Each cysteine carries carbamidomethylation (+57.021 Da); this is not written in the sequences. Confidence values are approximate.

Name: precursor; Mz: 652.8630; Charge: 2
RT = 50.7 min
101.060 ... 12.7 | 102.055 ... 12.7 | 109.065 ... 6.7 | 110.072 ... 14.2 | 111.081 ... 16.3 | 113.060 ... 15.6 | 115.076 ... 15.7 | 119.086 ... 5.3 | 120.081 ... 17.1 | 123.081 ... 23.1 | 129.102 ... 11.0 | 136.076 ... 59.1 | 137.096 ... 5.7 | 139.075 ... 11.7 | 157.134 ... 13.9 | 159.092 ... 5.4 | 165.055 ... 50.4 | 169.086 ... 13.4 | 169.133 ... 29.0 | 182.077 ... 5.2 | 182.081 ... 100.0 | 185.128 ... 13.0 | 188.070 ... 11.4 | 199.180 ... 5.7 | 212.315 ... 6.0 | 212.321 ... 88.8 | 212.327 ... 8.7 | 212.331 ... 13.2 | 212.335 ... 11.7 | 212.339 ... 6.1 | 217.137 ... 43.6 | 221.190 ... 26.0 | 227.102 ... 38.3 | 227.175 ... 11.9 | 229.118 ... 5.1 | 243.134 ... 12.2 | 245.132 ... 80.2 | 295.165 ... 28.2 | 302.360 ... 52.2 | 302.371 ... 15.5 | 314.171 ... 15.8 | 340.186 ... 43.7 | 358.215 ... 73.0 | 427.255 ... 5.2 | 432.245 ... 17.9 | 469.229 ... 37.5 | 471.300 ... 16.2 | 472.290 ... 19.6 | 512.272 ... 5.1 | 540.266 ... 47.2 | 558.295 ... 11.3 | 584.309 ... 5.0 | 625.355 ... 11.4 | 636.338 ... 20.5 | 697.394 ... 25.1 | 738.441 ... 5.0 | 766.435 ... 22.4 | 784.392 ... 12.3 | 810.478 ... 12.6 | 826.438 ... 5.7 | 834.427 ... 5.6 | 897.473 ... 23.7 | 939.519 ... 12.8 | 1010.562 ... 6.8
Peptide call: LMLLPEIEALY
How sure: very high, 99%
Lower-ranked matches: none
Error: +1.3 ppm
Explained intensity: 45%
Protein: ATP synthase subunit delta (atpH, Q5ZR98)
Residues: 89-99
Observed mass: 1303.711 Da
Specificity: one end was not made by the enzyme
Ions assigned: 102.06 = imm. E, 136.08 = imm. Y, 182.08 = y_1, 217.14 = a_2, 245.13 = b_2, 295.17 = y_2, 314.17 = int(IEA), 340.19 = int(LPE), 358.22 = b_3, 427.26 = int(IEAL), 469.23 = int(PEIE), 471.30 = b_4, 540.27 = int(PEIEA), 697.39 = b_6, 810.48 = b_7, 834.43 = y_7, 939.52 = b_8, 1010.56 = b_9

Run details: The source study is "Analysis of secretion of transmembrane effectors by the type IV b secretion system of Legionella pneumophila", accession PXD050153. The sample was taken from Legionella pneumophila. The study asks how transmembrane-domain effectors of Legionella pneumophila are secreted by the type IVb (Dot/Icm) secretion system. Bacterial crude membranes were separated on a sucrose density gradient into 12 fractions, and fractions were analysed by in-gel digestion and LC-MS/MS to profile effector localisation. Some inner membrane samples were urea-extracted before analysis. The protein sample was treated with trypsin for digestion. Instrument: Q Exactive, HCD.